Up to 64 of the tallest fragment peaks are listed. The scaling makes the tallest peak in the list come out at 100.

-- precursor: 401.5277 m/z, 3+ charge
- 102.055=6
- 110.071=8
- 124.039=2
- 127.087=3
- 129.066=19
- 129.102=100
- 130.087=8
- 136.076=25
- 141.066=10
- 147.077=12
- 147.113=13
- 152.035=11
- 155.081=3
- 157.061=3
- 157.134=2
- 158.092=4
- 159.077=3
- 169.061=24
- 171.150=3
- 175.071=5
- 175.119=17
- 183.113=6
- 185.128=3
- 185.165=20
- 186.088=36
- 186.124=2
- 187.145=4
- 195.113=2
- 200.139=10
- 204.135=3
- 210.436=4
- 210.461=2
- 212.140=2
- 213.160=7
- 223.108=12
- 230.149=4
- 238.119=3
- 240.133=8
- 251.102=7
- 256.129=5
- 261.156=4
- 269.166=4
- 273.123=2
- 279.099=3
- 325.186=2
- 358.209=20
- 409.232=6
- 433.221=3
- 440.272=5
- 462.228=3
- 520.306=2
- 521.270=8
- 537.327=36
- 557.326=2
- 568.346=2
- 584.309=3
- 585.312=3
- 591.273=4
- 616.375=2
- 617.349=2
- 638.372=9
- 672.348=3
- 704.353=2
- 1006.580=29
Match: SSYDTKYPGGK, high
Modifications: none | Monoisotopic mass: 1201.5615 Da | Intensity explained: 36% | Bonds covered: 8 of 10 | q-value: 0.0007 | From protein: 1-phosphofructokinase (fruK, O31714) | Taxon: Bacillus subtilis | Neutral mass: 1201.561 Da | Order not fixed by the main ion series: D4-T5
Annotated peaks:
| m/z | ion |
|---|---|
| 129.102 | y_1-H2O+ |
| 136.076 | immonium Y |
| 358.209 | y_4+ |
| 147.113 | y_1+ |
| 147.077 | a_2+ |
| 130.087 | y_1-NH3+ |
| 521.270 | y_5+ |
| 175.071 | b_2+ |
| 261.156 | y_3+ |
| 204.135 | y_2+ |
| 433.221 | y_8++ |
| 157.061 | b_2-H2O+ |
| 325.186 | y_6++ |
| 186.124 | y_2-H2O+ |

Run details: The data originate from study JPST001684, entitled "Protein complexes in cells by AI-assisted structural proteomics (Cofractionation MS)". Organism(s): Bacillus subtilis subsp. subtilis str. 168. Experimental condition: strain: 168. Proteins were subjected to digestion with trypsin. The instrument was Q Exactive.